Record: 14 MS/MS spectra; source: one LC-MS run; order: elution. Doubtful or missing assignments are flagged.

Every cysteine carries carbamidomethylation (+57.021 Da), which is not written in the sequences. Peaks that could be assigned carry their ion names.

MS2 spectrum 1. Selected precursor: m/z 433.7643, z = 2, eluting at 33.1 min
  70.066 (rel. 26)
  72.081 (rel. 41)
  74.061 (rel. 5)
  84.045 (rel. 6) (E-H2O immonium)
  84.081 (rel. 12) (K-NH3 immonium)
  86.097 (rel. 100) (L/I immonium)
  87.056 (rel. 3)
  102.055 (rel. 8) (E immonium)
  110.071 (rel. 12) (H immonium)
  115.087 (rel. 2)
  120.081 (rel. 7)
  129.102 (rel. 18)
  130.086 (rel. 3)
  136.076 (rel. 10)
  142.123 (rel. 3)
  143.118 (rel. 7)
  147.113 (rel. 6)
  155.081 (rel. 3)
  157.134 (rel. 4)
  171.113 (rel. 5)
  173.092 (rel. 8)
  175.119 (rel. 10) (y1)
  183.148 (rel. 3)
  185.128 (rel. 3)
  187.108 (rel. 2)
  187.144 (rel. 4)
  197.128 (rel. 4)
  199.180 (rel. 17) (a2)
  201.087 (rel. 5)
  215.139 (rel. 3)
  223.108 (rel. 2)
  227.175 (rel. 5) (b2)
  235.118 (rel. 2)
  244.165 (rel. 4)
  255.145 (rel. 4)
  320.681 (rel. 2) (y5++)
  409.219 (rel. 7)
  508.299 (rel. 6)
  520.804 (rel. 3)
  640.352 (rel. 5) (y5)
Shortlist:
* LLAKEHR (tentative, 50%)
* something else (tentative, 50%)

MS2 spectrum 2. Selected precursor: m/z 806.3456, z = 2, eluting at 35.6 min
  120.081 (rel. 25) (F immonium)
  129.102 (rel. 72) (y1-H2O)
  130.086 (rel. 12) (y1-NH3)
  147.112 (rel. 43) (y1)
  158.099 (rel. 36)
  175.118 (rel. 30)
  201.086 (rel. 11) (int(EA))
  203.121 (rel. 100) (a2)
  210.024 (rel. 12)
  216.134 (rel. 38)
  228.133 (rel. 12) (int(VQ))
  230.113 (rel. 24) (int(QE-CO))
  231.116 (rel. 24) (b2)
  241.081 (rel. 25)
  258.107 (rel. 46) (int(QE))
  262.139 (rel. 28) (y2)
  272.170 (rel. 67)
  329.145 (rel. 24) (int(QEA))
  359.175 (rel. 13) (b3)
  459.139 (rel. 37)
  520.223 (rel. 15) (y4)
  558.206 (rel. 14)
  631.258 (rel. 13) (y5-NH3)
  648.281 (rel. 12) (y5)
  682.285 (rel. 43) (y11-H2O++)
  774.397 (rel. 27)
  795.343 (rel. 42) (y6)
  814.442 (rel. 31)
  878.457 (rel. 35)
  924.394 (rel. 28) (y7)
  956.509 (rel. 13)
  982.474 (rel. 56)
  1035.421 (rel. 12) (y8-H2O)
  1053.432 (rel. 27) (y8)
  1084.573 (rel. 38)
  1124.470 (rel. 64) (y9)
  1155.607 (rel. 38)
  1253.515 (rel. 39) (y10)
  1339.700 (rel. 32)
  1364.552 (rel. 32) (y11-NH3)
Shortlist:
* MVQEAEEFQEEDK (confident, 99%)

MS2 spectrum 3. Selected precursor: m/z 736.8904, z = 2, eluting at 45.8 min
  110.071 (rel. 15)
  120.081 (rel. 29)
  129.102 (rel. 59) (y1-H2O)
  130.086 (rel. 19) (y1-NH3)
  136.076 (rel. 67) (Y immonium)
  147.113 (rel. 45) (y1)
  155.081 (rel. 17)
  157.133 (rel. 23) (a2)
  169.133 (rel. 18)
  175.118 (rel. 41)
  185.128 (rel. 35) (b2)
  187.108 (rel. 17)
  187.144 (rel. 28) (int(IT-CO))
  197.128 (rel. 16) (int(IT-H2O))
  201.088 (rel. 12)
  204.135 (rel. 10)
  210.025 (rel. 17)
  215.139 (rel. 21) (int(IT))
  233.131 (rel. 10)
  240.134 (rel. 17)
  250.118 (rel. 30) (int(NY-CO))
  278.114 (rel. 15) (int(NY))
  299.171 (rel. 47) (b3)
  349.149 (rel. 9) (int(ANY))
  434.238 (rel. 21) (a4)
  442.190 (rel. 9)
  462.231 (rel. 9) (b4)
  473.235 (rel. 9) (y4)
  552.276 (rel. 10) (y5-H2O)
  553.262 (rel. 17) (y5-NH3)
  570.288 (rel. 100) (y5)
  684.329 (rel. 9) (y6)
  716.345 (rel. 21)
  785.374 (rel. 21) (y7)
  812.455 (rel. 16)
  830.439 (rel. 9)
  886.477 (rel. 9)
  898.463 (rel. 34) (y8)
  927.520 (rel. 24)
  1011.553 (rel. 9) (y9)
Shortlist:
* LANYIITNPPDNK (confident, 99%)

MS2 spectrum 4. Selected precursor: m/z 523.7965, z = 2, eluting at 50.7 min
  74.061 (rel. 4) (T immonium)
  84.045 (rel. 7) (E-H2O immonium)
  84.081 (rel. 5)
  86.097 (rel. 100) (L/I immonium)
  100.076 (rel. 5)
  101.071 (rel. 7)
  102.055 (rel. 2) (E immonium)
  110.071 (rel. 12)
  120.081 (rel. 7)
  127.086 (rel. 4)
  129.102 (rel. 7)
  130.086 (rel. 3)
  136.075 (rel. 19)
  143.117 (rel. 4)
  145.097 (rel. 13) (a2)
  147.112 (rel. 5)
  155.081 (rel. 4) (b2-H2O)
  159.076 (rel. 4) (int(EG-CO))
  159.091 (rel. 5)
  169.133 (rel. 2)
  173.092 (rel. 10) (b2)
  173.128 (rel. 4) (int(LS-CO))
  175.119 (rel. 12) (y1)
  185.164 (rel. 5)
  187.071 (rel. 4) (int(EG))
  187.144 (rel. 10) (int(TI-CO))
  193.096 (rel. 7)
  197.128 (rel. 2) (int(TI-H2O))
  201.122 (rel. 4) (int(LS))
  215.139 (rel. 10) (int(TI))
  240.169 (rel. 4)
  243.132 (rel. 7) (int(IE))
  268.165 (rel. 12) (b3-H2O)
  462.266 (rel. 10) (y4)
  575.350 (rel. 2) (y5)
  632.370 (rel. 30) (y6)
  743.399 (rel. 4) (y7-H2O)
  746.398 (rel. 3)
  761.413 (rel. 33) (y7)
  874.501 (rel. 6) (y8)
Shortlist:
* ATIEGLSSLR (confident, 99%)

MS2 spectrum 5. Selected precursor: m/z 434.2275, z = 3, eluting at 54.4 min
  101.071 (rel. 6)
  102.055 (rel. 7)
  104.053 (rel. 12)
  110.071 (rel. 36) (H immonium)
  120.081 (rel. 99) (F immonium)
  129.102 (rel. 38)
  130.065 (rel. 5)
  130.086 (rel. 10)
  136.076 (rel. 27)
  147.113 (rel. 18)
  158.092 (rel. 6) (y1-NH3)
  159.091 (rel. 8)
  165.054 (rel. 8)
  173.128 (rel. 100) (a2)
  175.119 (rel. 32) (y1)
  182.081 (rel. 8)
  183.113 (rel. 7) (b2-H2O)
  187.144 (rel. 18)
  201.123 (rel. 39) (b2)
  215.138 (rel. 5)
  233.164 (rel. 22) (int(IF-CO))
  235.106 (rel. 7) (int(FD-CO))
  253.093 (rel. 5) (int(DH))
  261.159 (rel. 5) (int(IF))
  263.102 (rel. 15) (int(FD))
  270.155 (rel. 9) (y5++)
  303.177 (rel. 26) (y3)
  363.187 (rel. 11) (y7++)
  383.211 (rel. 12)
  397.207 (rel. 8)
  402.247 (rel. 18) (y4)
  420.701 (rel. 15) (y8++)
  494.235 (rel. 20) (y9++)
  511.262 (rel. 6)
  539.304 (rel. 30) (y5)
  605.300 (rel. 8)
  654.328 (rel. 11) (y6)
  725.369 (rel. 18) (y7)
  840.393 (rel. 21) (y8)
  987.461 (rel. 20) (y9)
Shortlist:
* ISIFDADHVGAR (confident, 99%)

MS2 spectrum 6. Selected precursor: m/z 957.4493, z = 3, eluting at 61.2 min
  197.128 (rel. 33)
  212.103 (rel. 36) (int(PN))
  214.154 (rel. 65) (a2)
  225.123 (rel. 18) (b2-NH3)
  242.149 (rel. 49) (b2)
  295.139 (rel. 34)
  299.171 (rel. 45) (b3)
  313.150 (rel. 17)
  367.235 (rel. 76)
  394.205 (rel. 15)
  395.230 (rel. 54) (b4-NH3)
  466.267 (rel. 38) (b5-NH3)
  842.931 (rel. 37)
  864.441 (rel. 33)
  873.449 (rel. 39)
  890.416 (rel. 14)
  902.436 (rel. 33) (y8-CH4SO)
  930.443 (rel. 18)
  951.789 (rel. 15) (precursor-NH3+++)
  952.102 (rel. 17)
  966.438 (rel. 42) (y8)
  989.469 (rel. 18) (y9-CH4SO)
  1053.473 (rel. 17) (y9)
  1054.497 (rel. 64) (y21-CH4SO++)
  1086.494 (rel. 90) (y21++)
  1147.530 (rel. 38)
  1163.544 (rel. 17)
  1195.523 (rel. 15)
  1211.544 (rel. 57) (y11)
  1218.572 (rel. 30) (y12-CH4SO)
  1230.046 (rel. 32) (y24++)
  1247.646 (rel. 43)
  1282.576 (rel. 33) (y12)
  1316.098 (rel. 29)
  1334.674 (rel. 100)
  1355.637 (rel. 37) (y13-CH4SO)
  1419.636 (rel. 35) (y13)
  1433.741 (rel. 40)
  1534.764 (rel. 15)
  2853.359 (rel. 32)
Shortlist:
* QLGLASEPNVGDNGVHASASPFEAM[Oxidation]AER (fairly confident, 90%)

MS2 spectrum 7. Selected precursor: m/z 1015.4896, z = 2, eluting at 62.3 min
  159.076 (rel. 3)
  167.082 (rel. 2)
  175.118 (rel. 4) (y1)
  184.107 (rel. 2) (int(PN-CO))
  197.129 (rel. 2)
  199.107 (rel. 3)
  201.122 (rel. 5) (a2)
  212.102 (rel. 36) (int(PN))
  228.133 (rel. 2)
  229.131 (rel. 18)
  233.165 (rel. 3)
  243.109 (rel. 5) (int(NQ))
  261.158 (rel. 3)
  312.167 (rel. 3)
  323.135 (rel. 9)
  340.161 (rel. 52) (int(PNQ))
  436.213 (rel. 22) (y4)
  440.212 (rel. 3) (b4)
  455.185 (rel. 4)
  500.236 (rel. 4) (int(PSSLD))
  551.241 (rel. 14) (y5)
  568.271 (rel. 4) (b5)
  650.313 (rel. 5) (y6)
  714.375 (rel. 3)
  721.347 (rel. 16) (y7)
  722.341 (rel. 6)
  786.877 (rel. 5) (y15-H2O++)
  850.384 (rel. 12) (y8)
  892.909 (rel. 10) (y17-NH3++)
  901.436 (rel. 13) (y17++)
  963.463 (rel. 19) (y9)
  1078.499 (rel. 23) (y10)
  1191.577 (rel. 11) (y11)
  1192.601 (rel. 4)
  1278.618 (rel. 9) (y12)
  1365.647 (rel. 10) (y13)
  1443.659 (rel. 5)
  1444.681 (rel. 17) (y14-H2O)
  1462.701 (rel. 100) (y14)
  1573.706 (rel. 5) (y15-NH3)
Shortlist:
* DLPNQPSSLDLEAVDSSSR (confident, 99%)

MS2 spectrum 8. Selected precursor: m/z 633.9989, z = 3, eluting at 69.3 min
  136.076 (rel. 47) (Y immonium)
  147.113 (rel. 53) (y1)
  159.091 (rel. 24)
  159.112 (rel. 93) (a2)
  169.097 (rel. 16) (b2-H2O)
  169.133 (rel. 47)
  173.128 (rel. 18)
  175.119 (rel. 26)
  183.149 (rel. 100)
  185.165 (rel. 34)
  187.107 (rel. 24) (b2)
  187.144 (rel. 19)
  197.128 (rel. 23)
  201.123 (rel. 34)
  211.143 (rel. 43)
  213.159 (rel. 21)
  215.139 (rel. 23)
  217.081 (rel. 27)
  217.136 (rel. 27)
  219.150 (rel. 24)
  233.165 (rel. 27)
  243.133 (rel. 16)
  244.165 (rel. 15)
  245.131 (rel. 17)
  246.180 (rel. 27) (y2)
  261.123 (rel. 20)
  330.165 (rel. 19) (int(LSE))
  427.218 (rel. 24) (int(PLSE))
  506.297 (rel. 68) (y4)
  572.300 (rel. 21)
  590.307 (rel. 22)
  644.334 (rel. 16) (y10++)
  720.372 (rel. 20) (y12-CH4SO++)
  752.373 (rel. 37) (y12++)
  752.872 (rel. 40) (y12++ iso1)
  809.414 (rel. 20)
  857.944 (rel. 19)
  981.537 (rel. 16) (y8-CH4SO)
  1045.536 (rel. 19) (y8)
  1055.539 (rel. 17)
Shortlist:
* SVPLSEIETM[Oxidation]YKPYVK (fairly confident, 90%)

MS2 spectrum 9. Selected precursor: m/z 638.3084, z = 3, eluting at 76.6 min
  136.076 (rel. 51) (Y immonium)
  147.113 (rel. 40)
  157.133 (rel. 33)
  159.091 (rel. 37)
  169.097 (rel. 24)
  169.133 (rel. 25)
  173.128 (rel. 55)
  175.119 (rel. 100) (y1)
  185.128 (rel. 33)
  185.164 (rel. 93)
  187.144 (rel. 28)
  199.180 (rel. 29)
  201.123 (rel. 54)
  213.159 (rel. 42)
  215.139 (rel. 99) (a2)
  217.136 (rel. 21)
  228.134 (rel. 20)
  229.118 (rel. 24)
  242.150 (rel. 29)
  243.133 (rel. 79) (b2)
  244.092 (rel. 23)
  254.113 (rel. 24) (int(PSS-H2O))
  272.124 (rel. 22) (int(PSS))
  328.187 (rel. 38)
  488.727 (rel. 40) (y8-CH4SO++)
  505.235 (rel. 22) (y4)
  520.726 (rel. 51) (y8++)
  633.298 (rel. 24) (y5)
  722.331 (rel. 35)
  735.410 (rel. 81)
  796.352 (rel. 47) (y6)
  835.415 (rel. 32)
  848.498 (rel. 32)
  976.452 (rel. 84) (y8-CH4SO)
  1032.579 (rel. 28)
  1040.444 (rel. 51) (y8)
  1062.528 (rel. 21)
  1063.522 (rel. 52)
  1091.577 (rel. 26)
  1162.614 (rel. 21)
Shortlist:
* LEFPSSIVPM[Oxidation]YQNTDR (fairly confident, 90%)

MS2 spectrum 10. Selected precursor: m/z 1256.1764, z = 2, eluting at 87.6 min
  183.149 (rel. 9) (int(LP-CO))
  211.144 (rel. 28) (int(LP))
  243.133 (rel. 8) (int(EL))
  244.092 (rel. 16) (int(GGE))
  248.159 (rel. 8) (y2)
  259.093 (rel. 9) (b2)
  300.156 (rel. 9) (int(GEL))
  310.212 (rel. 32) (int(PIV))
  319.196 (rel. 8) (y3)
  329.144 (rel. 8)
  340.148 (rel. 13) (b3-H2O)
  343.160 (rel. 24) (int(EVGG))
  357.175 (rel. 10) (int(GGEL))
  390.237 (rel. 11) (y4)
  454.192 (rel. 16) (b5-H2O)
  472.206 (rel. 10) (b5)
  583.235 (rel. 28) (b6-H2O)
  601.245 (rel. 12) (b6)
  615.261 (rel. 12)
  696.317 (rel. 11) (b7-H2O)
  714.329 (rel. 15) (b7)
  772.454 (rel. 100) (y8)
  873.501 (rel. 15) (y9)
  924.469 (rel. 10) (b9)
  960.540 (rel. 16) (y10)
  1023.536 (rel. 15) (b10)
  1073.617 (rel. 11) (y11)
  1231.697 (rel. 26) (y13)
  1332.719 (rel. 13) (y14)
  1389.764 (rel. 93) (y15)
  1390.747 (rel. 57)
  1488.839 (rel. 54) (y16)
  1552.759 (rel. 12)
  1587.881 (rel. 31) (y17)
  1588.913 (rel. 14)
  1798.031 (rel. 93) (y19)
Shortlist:
* EEVGGELPIVVGTGTISTPATIAATK (confident, 99%)

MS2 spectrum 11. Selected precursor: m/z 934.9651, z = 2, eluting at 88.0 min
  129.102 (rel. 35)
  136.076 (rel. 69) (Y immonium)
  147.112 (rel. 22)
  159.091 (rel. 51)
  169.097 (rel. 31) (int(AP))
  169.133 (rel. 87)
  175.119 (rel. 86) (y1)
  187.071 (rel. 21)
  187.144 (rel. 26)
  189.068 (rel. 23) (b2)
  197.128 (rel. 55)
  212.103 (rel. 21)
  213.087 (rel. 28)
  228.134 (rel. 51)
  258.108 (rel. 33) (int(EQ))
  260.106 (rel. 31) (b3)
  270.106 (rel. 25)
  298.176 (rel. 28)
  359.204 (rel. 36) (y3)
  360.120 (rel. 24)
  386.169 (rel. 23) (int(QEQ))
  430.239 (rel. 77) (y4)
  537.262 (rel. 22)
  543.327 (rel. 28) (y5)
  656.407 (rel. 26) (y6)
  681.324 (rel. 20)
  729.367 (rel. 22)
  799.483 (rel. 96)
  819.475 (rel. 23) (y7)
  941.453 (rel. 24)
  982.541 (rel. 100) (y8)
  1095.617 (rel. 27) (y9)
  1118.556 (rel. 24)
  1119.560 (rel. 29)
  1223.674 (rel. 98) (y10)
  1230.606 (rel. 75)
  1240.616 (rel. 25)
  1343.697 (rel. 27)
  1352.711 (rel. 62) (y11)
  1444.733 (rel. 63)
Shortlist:
* MGAEQEQLYYLLAPSR (confident, 99%)

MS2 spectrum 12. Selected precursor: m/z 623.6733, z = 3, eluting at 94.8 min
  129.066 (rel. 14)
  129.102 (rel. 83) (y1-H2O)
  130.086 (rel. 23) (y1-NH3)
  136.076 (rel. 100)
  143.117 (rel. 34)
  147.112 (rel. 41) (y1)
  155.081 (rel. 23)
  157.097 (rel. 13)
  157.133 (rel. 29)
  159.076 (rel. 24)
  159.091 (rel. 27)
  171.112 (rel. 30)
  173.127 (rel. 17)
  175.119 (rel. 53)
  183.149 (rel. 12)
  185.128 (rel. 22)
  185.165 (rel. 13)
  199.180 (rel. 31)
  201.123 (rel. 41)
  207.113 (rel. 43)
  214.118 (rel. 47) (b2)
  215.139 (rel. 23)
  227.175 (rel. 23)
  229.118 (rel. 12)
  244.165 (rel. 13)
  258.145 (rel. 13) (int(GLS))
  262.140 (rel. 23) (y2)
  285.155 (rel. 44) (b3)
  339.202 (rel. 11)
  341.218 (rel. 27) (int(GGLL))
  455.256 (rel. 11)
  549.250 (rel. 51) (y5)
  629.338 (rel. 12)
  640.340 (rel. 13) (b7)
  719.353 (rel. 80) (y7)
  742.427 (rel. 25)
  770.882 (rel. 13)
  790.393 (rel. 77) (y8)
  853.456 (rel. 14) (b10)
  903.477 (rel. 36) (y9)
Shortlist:
* VNAVGAQVGGLLAGLSAEDK (confident, 99%)

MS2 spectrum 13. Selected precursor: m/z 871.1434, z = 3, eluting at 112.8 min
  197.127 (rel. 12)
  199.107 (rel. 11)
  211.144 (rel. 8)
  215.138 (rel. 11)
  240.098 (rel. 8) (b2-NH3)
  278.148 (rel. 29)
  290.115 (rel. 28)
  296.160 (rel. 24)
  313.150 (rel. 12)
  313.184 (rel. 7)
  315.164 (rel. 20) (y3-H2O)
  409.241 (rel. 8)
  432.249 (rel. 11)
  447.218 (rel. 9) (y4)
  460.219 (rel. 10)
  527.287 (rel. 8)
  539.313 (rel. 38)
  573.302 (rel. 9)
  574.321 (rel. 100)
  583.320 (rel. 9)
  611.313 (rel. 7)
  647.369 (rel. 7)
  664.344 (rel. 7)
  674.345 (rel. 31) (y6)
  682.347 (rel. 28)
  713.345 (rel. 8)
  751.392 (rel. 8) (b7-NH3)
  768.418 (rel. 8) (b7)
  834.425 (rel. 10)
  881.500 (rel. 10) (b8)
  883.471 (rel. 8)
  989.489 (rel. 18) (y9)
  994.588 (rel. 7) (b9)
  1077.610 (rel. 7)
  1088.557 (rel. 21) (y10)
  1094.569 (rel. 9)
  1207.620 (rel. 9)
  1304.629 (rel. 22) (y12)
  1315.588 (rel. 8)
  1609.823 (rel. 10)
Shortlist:
* QQLSPLTLLTLVSEVDTVNLNEGK (fairly confident, 90%)

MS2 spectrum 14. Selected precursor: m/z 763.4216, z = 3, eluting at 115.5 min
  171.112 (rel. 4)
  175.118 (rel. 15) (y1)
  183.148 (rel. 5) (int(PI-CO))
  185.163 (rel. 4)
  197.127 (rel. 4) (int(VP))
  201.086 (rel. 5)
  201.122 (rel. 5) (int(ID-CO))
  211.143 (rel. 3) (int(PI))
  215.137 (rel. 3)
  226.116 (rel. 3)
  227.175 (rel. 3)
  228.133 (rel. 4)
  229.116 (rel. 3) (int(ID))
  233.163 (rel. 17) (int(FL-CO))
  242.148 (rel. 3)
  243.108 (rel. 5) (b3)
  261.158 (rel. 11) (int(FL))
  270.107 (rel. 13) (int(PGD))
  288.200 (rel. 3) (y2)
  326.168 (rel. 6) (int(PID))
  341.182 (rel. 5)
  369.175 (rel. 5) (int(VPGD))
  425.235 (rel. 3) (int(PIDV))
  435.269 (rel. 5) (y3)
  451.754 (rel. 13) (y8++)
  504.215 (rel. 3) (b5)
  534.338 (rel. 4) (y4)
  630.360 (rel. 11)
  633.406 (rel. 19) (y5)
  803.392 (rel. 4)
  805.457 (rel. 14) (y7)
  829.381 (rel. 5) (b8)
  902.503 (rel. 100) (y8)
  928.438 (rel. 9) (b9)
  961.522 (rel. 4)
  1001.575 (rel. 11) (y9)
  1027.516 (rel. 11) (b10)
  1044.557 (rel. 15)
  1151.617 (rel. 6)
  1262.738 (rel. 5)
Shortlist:
* NGAFNPIDVVFLVPGDVVFLR (confident, 99%)

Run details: Sampled organism(s): Phaeocystis antarctica. The digestion used trypsin. The data come from Q Exactive.